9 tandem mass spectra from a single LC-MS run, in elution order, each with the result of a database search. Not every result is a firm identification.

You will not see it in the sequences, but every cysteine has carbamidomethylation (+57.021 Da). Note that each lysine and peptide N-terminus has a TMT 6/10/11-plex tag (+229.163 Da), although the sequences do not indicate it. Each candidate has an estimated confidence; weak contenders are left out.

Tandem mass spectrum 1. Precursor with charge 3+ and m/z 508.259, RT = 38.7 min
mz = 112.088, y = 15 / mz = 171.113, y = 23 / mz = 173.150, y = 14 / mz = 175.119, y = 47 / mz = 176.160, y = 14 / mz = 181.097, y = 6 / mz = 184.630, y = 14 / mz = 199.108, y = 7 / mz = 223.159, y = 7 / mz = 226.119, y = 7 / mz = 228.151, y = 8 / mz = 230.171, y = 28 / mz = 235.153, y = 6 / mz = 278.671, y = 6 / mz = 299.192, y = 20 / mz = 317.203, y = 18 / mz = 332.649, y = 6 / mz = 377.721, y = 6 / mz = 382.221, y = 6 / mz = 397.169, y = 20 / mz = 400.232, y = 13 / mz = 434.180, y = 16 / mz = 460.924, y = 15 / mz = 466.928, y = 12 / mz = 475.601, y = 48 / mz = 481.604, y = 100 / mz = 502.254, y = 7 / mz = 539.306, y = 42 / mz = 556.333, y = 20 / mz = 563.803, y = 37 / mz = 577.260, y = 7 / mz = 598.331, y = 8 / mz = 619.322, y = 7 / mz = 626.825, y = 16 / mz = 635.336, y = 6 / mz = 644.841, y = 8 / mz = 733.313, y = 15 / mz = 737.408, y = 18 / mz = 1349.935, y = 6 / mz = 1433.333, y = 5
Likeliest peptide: S(ph)PTSSPTPQRR - very likely, 90%
Modifications: phosphorylation on S1
Species: Mus musculus
Residues whose order the peaks leave open: P2-S5, P6-T7, P8-R10
Marked peaks: Imm-R-17 at 112.088; y1 at 175.119; cleaved tag at 230.171; y4^2 at 278.671; y6^2 at 377.721; internal PQR at 382.221; b1 at 397.169; precursor-98^3 at 475.601; precursor-18^3 at 502.254; y4-17 at 539.306; y4 at 556.333; y10^2 at 563.803; b3-18 at 577.260; y6-17 at 737.408

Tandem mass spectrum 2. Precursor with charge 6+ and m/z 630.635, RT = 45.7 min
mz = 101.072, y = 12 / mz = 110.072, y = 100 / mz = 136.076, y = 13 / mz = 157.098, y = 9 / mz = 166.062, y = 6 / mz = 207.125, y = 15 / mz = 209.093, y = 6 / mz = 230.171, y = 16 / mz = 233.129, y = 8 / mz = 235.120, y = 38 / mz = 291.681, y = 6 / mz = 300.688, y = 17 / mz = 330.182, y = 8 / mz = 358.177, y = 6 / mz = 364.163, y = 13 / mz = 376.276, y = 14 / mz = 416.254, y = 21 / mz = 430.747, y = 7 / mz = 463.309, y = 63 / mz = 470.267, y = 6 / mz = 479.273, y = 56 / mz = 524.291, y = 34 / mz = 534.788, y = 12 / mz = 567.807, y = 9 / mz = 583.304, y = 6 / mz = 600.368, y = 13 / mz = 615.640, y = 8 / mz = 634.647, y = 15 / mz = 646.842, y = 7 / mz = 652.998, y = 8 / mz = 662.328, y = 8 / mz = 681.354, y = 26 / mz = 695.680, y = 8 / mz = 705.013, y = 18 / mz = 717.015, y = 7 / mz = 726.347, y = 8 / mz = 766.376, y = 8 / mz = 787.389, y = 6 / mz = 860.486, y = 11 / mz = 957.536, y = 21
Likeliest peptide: EKDTDSTGS(ph)PDRDGM(ox)QPSPHEPPYHSK - very likely, 85%
Modifications: phosphorylation on S9 and oxidation on M15
Species: Mus musculus
Residues whose order the peaks leave open: E1-D3, T4-D5, T7-G8, S9-E21, P23-Y24
Marked peaks: Imm-Q at 101.072; Imm-H at 110.072; Imm-Y at 136.076; internal PH-28 at 207.125; cleaved tag at 230.171; internal PH at 235.120; y3-18^2 at 291.681; y3^2 at 300.688; internal PPY at 358.177; internal PHE at 364.163; y1 at 376.276; b3^2 at 416.254; y5^2 at 430.747; y2 at 463.309; y6-18^2 at 470.267; y6^2 at 479.273; b5^2 at 524.291; y7-18^2 at 534.788; b6^2 at 567.807; y3 at 600.368; b8^2 at 646.842; b9-98^2 at 681.354; b11-98^2 at 787.389; y5 at 860.486; y6 at 957.536

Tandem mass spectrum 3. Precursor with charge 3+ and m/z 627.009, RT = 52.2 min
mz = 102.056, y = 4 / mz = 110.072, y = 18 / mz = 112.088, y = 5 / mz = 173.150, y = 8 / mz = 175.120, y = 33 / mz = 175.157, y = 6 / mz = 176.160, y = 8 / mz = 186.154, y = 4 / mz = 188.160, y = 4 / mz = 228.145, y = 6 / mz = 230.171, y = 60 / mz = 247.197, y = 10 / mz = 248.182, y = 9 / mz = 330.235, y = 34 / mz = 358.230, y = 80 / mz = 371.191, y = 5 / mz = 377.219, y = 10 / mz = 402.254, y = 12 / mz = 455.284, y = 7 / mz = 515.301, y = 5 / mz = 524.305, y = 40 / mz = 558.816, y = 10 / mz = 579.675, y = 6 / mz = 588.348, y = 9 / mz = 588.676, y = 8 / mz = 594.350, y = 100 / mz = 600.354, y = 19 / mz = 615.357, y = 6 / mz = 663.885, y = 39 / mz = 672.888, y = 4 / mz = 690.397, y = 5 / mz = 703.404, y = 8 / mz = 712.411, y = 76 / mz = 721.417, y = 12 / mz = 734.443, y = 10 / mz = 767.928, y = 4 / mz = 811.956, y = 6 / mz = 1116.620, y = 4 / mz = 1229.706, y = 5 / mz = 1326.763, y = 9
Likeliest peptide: QPPIS(ph)PTSKTER - very likely, 90%
Modifications: phosphorylation on S5
Species: Mus musculus
Residues whose order the peaks leave open: P3-S5, P6-E11
Marked peaks: Imm-E at 102.056; Imm-R-17 at 112.088; y1 at 175.120; cleaved tag at 230.171; a1 at 330.235; b1 at 358.230; b2 at 455.284; y7-18^2 at 515.301; y7^2 at 524.305; y8-98^2 at 558.816; precursor-98^3 at 594.350; y9-98^2 at 615.357; y10-98^2 at 663.885; y11-98^2 at 712.411; b5-98 at 734.443; y8-98 at 1116.620; y9-98 at 1229.706; y10-98 at 1326.763

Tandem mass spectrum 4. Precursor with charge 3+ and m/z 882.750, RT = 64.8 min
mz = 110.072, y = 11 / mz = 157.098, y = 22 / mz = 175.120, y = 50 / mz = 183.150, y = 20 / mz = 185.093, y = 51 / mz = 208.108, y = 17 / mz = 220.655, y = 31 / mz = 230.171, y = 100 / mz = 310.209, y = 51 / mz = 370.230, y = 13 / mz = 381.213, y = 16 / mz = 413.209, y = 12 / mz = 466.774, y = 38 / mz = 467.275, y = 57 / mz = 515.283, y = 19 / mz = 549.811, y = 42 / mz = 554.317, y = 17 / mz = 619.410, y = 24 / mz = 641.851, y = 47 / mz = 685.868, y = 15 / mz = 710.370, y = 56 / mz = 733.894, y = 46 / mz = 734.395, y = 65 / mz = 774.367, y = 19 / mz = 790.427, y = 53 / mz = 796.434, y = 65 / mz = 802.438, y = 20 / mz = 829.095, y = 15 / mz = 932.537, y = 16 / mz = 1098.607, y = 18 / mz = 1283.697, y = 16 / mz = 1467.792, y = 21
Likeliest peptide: M(ox)GPSSS(ph)PIPSPSPS(ph)PTDSKR - long shot, 35%; or M(ox)GPSS(ph)SPIPSPSPS(ph)PTDSKR - long shot, 20%; or M(ox)GPS(ph)SSPIPSPSPS(ph)PTDSKR - long shot, 15%; or M(ox)GPSSS(ph)PIPSPS(ph)PSPTDSKR - long shot, 10%
Localization is not certain.
Marked peaks (first sequence): y1 at 175.120; cleaved tag at 230.171; y3^2 at 310.209; b2-64 at 370.230; y6^2 at 466.774; y8-98^2 at 549.811; b4-64 at 554.317; y3 at 619.410; y10-98^2 at 641.851; y12-98^2 at 733.894; y12-98^2 13C at 734.395; b6-98 at 774.367; y6 at 932.537; y8-98 at 1098.607

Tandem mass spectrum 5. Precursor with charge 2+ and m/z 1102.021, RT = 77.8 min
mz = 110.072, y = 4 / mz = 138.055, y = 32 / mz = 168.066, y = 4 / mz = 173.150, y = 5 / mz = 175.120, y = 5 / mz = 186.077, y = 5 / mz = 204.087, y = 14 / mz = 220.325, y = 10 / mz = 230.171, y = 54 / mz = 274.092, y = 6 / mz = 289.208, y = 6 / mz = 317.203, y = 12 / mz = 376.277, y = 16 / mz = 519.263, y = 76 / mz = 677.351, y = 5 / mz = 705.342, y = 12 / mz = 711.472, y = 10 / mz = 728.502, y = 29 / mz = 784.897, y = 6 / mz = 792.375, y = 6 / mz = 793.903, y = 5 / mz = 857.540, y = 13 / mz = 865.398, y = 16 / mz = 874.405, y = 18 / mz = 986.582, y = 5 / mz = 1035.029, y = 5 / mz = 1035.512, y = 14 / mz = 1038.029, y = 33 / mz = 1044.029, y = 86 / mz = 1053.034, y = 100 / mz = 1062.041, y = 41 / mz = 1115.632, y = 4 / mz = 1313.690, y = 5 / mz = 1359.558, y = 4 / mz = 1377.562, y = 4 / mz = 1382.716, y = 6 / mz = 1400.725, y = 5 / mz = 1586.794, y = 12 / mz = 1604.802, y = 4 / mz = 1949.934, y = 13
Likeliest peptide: SSDWSS(ph)EEEEPVRK - near certain, 98%
Modifications: phosphorylation on S6
Species: Mus musculus
Residues whose order the peaks leave open: S2-D3, S6-E7, P11-R13
Marked peaks: cleaved tag at 230.171; a1 at 289.208; b1 at 317.203; y1 at 376.277; b3 at 519.263; a4 at 677.351; b4 at 705.342; y4-17 at 711.472; y4 at 728.502; b5 at 792.375; y11-98^2 at 793.903; y5 at 857.540; b13-98^2 at 865.398; y6 at 986.582; precursor-98^2 at 1053.034; y7 at 1115.632; y9-98 at 1313.690; b10-98 at 1377.562; y10-98 at 1400.725; y11-98 at 1586.794

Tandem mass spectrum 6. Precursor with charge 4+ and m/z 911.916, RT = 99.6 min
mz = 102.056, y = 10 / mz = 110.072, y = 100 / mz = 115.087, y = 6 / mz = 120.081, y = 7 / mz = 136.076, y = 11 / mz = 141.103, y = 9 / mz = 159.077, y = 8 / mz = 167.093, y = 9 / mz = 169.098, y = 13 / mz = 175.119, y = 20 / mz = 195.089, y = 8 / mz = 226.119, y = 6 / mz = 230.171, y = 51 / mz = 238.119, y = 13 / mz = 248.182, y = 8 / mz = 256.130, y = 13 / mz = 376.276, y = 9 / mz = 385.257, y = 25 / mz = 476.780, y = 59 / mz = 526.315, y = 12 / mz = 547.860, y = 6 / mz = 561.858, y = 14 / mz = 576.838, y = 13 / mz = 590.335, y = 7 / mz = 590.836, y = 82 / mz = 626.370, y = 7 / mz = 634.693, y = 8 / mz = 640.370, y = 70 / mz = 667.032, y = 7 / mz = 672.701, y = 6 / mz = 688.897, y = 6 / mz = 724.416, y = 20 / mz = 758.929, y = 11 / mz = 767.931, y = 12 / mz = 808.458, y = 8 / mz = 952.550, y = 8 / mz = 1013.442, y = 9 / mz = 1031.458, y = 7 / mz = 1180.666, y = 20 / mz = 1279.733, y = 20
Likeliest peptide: KYSDVEVPASVTGHSFAS(ph)DGDSGTCS(ph)PLR - long shot, 25%; or KYSDVEVPASVTGHS(ph)FASDGDSGTCS(ph)PLR - long shot, 25%; or KYSDVEVPAS(ph)VTGHSFASDGDSGTCS(ph)PLR - long shot, 5%; or KYSDVEVPASVT(ph)GHSFASDGDSGTCS(ph)PLR - long shot, 5%
Localization is not certain.
Marked peaks (first sequence): Imm-E at 102.056; Imm-H at 110.072; Imm-F at 120.081; Imm-Y at 136.076; internal PA-28 at 141.103; internal AS at 159.077; internal GH-28 at 167.093; internal PA at 169.098; y1 at 175.119; internal GH at 195.089; cleaved tag at 230.171; internal PAS-18 at 238.119; internal PAS at 256.130; y3 at 385.257; b4^2 at 476.780; b5^2 at 526.315; b6^2 at 590.836; b7^2 at 640.370; b15^3 at 672.701; b8^2 at 688.897; b9^2 at 724.416; b10-18^2 at 758.929; b10^2 at 767.931; b11-18^2 at 808.458; b4 at 952.550; y10-98 at 1031.458; b6 at 1180.666; b7 at 1279.733

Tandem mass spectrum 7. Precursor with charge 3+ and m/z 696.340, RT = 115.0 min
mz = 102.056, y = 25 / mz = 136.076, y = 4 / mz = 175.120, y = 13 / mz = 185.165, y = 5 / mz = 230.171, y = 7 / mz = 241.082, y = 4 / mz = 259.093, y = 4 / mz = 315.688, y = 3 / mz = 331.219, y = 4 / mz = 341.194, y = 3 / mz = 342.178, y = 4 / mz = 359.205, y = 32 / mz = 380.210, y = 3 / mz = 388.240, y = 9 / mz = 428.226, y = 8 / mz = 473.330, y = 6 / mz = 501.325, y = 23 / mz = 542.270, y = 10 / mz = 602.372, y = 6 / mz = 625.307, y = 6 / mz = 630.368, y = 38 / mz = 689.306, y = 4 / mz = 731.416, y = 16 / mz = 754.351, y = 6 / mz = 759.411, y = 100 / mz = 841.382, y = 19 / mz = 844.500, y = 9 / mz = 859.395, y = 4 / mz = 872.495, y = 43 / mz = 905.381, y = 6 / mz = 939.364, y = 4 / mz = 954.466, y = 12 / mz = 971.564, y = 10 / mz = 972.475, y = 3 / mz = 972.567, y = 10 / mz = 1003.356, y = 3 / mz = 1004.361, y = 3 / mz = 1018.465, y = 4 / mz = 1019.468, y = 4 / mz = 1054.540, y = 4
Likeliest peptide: TGLEELVLSEM(ox)NS(ph)PSR - near certain, 99%
Modifications: oxidation on M11 and phosphorylation on S13
Species: Mus musculus
Residues whose order the peaks leave open: S9-S13, P14-S15
Marked peaks: Imm-E at 102.056; y1 at 175.120; cleaved tag at 230.171; internal EE-18 at 241.082; internal EE at 259.093; b1 at 331.219; y3-18 at 341.194; y3-17 at 342.178; y3 at 359.205; b2 at 388.240; y4-98 at 428.226; a3 at 473.330; b3 at 501.325; y5-98 at 542.270; a4 at 602.372; b4 at 630.368; y6-98 at 689.306; a5 at 731.416; b5 at 759.411; y14-18^2 at 841.382; a6 at 844.500; b6 at 872.495; y8-98 at 905.381; y8-64 at 939.364; b7 at 971.564; b7 13C at 972.567; y8 at 1003.356; y8 13C at 1004.361; y9-98 at 1018.465; y9-98 13C at 1019.468

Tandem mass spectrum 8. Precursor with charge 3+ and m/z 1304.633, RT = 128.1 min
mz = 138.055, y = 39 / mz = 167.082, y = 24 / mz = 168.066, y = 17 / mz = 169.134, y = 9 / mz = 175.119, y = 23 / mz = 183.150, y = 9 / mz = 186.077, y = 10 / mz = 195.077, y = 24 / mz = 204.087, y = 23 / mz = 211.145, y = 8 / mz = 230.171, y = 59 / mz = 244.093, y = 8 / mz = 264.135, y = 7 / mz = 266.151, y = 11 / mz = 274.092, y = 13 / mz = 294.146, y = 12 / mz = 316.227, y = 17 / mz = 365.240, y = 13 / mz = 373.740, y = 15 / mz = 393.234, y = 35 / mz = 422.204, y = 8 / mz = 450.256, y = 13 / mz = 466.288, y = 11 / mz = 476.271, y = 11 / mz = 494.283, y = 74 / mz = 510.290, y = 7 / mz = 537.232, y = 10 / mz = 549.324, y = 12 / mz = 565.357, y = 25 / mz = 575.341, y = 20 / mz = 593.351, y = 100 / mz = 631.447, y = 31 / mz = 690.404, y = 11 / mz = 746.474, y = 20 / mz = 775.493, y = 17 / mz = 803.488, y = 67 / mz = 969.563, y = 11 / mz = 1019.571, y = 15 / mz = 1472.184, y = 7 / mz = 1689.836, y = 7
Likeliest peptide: YTVPLPS(ph)PVQDSENLSGESGSFYEGTDDKVR - likely, 80%; or YTVPLPSPVQDS(ph)ENLSGESGSFYEGTDDKVR - long shot, 5%
Localization is not certain.
Species: Mus musculus
Marked peaks (first sequence): y1 at 175.119; internal PL-28 at 183.150; internal PL at 211.145; cleaved tag at 230.171; internal QD at 244.093; y3^2 at 316.227; a1 at 365.240; y4^2 at 373.740; b1 at 393.234; a2 at 466.288; b2-18 at 476.271; b2 at 494.283; y7^2 at 510.290; a3 at 565.357; b3-18 at 575.341; b3 at 593.351; y3 at 631.447; b4 at 690.404; y4 at 746.474; a5 at 775.493; b5 at 803.488; b7-98 at 969.563; y7 at 1019.571; y13 at 1689.836

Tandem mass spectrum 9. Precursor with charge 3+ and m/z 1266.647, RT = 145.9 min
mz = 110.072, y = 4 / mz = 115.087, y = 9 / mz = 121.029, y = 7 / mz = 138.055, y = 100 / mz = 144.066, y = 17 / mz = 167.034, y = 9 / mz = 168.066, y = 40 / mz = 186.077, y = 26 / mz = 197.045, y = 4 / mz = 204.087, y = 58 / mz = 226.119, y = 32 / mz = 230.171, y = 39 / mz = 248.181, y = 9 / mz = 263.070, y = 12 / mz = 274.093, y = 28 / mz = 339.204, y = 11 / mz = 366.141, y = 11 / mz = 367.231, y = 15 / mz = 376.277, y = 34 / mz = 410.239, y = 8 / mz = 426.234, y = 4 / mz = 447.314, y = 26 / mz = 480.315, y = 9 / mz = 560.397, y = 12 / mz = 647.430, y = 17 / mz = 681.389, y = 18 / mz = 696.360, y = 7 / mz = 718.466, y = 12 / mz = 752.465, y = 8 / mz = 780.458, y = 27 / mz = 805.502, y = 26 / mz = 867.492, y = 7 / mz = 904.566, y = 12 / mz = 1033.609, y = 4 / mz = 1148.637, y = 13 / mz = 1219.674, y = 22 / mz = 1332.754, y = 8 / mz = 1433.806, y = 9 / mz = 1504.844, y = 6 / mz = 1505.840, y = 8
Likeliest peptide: HLSNVSSTGSIDM(ox)VDS(ph)PQLATLADEVSASLAK - likely, 70%; or HLSNVSSTGS(ph)IDM(ox)VDSPQLATLADEVSASLAK - long shot, 10%; or HLSNVSS(ph)TGSIDM(ox)VDSPQLATLADEVSASLAK - long shot, 10%; or HLSNVSST(ph)GSIDM(ox)VDSPQLATLADEVSASLAK - long shot, 5%
Localization is not certain.
Species: Mus musculus
Marked peaks (first sequence): Imm-H at 110.072; cleaved tag at 230.171; internal PQL at 339.204; b1 at 367.231; y1 at 376.277; internal PQLA at 410.239; y2 at 447.314; b2 at 480.315; y3 at 560.397; y4 at 647.430; b4 at 681.389; y5 at 718.466; a5 at 752.465; b5 at 780.458; y6 at 805.502; b6 at 867.492; y7 at 904.566; y8 at 1033.609; y9 at 1148.637; y10 at 1219.674; y11 at 1332.754; y12 at 1433.806; y13 at 1504.844; y13 13C at 1505.840

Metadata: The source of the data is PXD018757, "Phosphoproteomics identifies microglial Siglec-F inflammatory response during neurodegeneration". Sample: Mus musculus. Experimental condition: method: TMT labelled, phosphopeptide enrichment, LC-MS/MS. Proteins were subjected to digestion with trypsin. Fragmentation mode: HCD.